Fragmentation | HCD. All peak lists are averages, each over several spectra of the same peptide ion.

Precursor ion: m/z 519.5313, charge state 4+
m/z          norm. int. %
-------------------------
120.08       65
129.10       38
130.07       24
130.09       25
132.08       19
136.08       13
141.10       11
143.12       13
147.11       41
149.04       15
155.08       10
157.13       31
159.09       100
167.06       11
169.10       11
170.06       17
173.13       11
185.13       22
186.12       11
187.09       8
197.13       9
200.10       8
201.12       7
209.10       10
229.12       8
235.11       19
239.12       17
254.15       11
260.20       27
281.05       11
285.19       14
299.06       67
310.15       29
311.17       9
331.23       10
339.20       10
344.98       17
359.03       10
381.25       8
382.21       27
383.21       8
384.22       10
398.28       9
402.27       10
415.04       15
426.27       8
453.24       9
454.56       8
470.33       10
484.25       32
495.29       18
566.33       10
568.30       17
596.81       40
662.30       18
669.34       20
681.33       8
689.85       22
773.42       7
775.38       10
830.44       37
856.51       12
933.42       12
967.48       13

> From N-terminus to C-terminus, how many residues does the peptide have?
22 amino acid residues.

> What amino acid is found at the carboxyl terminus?
The residue is lysine (K).

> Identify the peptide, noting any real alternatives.
IAAGIASLWGPAHGGANEAALK
Estimated confidence: confident, 99%

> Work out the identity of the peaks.
y1-H2O (129.10); y1-NH3 (130.09); y1 (147.11); a2 (157.13); imm(W) (159.09); b2 (185.13); internal AAG (200.10); y2 (260.20); y3 (331.23); a5 (398.28); y4 (402.27); b5 (426.27); y10 2+ (484.25); b7-H2O (566.33); y12 2+ (568.30); y13 2+ (596.81); y14-NH3 2+ (681.33); y14 2+ (689.85); y8 (773.42); y9 (830.44)

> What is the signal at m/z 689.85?
m/z 689.85 is assigned as y14 2+, that is, the last 14 residues (WGPAHGGANEAALK), charge 2+.